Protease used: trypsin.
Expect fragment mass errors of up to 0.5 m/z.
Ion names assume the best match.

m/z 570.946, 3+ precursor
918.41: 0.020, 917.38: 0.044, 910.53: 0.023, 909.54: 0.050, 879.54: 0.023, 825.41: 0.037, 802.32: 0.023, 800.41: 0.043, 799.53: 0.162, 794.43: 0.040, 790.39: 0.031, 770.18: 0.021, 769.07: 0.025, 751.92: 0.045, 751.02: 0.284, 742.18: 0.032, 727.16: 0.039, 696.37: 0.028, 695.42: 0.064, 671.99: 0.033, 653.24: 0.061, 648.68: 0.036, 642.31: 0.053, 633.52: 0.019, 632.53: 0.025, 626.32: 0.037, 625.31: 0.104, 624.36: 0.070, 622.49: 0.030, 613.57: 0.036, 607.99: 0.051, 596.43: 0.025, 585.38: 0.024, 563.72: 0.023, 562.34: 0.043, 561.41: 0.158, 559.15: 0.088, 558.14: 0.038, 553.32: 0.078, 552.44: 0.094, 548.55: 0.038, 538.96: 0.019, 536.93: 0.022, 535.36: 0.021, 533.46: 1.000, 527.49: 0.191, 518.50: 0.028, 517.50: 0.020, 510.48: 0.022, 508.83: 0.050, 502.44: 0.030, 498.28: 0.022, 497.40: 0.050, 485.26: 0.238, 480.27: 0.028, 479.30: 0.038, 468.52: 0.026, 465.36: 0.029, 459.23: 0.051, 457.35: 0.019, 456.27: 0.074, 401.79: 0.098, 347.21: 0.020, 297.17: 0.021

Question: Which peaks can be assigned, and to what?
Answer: y4 = 456.27; y5 = 585.38; y6 = 642.31; y7 = 802.32; y7++ = 401.79; y8 = 917.38; y8++ = 459.23; y9++ = 508.83; y14++ = 751.02; y15++ = 799.53; y15+++ = 533.46; b6 = 596.43; b7 = 695.42; b8 = 794.43; b9 = 909.54; y6-H2O = 624.36; y6-NH3 = 625.31; y4 isotope = 457.35; y6-NH3 isotope = 626.32; b7 isotope = 696.37; b9 isotope = 910.53; y8 isotope = 918.41

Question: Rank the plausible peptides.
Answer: LPGTVQVVDC(cam)GEGSHR
Estimated probability: 0.98

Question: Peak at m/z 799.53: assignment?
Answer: m/z: 799.53 | Ion: y15++ | Description: the last 15 residues (PGTVQVVDCGEGSHR), charge 2+

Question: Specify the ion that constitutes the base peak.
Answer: The peak at m/z 533.46 is the ion y15+++, which here means the last 15 residues (PGTVQVVDCGEGSHR), charge 3+.